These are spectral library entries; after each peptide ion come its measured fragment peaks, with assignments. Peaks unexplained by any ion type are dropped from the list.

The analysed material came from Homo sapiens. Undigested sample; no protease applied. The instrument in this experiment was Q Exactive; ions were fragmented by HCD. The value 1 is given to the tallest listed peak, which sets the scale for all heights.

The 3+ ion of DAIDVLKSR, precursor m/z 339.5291
157.1333  0.257 (int(AI-CO))
159.0761  1.000 (a2)
169.0606  0.084 (b2-H2O)
175.1188  0.100 (y1)
185.1286  0.053 (int(AI))
185.1646  0.067 (int(VL-CO))
187.0712  0.208 (b2)
187.1071  0.322 (int(DV-CO))
195.6264  0.033 (y3 2+)
201.1231  0.104 (int(ID-CO))
213.1602  0.036 (int(VL))
215.1025  0.134 (int(DV))
229.1181  0.223 (int(ID))
242.1859  0.038 (int(LK))
252.1685  0.161 (y4 2+)
262.1508  0.262 (y2)
300.1554  0.064 (b3)
301.7028  0.294 (y5 2+)
328.1855  0.155 (int(IDV))
350.2114  0.031 (y6-H2O 2+)
350.7026  0.041 (y6-NH3 2+)
359.2159  0.860 (y6 2+)
390.2454  0.529 (y3)
406.7527  0.041 (y7-H2O 2+)
415.7578  0.554 (y7 2+)
451.2767  0.097 (y8 2+)
503.3292  0.718 (y4)
602.3975  0.329 (y5)
717.4246  0.643 (y6)
Confidence in the match: 99%